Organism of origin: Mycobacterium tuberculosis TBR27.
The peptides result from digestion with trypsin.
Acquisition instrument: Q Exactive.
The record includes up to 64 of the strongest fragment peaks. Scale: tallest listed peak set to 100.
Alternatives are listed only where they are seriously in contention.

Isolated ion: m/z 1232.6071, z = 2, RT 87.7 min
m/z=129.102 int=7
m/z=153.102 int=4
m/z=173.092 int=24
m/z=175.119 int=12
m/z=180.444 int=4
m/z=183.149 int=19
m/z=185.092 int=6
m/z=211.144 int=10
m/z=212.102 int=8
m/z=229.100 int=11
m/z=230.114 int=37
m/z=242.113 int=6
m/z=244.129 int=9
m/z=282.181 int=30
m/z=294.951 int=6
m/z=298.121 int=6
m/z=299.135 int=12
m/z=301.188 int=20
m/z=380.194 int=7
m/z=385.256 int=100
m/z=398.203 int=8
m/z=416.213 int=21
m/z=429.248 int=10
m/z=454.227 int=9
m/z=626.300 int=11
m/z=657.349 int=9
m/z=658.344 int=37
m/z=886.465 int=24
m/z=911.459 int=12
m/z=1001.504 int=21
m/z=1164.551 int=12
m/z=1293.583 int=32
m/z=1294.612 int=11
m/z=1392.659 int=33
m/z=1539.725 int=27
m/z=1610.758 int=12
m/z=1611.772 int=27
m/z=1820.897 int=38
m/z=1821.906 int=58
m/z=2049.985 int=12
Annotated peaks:
  175.119 y1
  385.256 y3
  658.344 y6
  886.465 y8
  1164.551 y10
  1293.583 y11
  1392.659 y12
  1539.725 y13
  1610.758 y14
  1820.897 y16
  173.092 b2
  230.114 b3
  416.213 b5
  212.102 b3-H2O
  398.203 b5-H2O
  626.300 b7-H2O
  183.149 int(PL-CO)
  185.092 int(SP)
  211.144 int(PL)
  229.100 int(PM)
  244.129 int(GVS)
  282.181 int(PLA)
  429.248 int(PLAF)
  657.349 int(PMPLAF)
  1821.906 y16 isotope
Suggested sequence: TAGVSPMPLAFVEYDLDTGDPLR
Est. probability: 99%
Other contenders: none close
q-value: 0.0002
Protein match: Medium/long-chain-fatty-acid--CoA ligase FadD6 (fadD6, O05307)
Protein positions: 364-386
Species: Mycobacterium tuberculosis
Neutral mass: 2463.200 Da
Stretches of unproven order: T1-A2, V4-S5, P6-M7, P8-L9, Y14-D15, L16-D17, T18-D20, P21-L22